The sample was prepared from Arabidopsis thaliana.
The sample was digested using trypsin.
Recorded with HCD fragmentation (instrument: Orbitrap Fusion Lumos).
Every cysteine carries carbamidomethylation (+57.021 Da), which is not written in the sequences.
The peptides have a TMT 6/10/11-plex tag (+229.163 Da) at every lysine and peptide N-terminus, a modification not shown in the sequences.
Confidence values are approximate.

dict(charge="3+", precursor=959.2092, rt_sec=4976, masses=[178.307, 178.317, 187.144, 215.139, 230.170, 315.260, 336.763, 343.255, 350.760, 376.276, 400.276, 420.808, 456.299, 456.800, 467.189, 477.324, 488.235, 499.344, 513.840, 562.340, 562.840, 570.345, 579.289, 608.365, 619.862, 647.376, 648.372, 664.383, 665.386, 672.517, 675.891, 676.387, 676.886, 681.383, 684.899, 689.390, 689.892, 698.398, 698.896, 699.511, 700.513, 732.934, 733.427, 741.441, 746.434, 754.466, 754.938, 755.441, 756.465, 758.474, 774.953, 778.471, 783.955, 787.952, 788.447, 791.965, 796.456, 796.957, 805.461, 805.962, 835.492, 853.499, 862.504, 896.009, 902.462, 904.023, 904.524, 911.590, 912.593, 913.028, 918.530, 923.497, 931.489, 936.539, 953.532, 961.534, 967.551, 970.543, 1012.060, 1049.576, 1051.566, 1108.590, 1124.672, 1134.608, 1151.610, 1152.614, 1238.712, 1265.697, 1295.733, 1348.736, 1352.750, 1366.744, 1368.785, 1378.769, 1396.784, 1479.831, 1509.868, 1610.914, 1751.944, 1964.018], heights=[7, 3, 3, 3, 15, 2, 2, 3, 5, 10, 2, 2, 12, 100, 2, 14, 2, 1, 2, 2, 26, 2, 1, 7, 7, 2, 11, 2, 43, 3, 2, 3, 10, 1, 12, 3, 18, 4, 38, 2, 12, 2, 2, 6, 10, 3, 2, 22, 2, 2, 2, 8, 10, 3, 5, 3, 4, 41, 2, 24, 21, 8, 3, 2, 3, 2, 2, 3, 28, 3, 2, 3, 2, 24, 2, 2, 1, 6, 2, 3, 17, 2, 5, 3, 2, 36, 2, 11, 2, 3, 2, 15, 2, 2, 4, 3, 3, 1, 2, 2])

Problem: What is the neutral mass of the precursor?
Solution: Result 2874.606 Da; calc: (m/z − 1.00728) × 3.

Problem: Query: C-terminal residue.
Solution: The residue is lysine (K).

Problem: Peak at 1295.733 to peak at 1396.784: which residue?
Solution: For a gap of 101.051, the match is threonine (T), with residue mass 101.048.

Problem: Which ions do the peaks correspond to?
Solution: 376.276 [y_1]; 477.324 [y_2]; 608.365 [y_3]; 665.386 [y_4]; 778.471 [y_5]; 835.492 [y_6]; 936.539 [y_7]; 1051.566 [y_8]; 1152.614 [y_9]; 1265.697 [y_10]; 1366.744 [y_11]; 1479.831 [y_12]; 1751.944 [y_15]; 1964.018 [y_17]; 343.255 [b_1]; 700.513 [b_2]; 350.760 [b_2^2]; 912.593 [b_4]; 456.800 [b_4^2]; 1124.672 [b_6]; 562.840 [b_6^2]; 1238.712 [b_7]; 619.862 [b_7^2]; 1295.733 [b_8]; 648.372 [b_8^2]; 1396.784 [b_9]; 698.896 [b_9^2]; 1509.868 [b_10]; 755.441 [b_10^2]; 1610.914 [b_11]; 805.962 [b_11^2]; 862.504 [b_12^2]; 913.028 [b_13^2]; 970.543 [b_14^2]; 1049.576 [b_16^2]; 647.376 [y_4-H2O]; 918.530 [y_7-H2O]; 1348.736 [y_11-H2O]; 1378.769 [b_9-H2O]; 689.892 [b_9-H2O^2]; 746.434 [b_10-H2O^2]; 796.957 [b_11-H2O^2]; 853.499 [b_12-H2O^2]; 904.023 [b_13-H2O^2]; 961.534 [b_14-H2O^2]; 1012.060 [b_15-H2O^2]; 315.260 [a_1]; 672.517 [a_2]; 1368.785 [a_9]; 953.532 [precursor-NH3^3]; 187.144 [TI-CO internal]; 215.139 [TI internal]; 570.345 [KPD internal]; 230.170 [whole tag]; 904.524 [b_13-H2O^2+i]

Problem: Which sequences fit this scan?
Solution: IKPDPDNGTITITDTGIGMTK
Match probability: 0.99

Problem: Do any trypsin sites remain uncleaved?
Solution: Missed cleavages: none.

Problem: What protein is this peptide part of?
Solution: Heat shock protein 90-5, chloroplastic (HSP90-5, Q9SIF2), residues 139 to 159; number of other genes with the same peptide: 1.